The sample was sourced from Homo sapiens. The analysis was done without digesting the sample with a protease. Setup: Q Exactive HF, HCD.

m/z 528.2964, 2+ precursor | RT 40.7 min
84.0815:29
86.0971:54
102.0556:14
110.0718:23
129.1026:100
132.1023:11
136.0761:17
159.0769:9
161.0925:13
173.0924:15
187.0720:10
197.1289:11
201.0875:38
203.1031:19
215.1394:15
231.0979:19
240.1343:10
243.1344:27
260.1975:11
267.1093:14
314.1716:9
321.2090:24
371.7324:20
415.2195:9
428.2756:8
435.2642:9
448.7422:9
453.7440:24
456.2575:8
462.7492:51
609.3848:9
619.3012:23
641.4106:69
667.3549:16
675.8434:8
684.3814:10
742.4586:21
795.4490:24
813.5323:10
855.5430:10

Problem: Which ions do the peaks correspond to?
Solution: imm L/I = 86.0971, b9²⁺ = 462.7492, imm K-NH3 = 84.0815, y2-H2O = 243.1344, b9-H2O²⁺ = 453.7440, b8 = 795.4490, b7 = 667.3549, imm E = 102.0556, y1 = 132.1023, b2 = 187.0720, a2 = 159.0769, y8²⁺ = 435.2642, b4 = 456.2575

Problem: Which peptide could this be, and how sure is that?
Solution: GELRGPGKEL 99%

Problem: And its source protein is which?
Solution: MRN complex-interacting protein (MRNIP, Q6NTE8), residues 206 to 215.

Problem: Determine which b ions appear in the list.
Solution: b2, b4, b7, b8 and b9.

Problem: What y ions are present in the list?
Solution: y1 and y8.

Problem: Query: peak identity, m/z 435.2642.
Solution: The signal at m/z 435.2642 corresponds to y8²⁺, namely the last 8 residues (LRGPGKEL), charge 2+.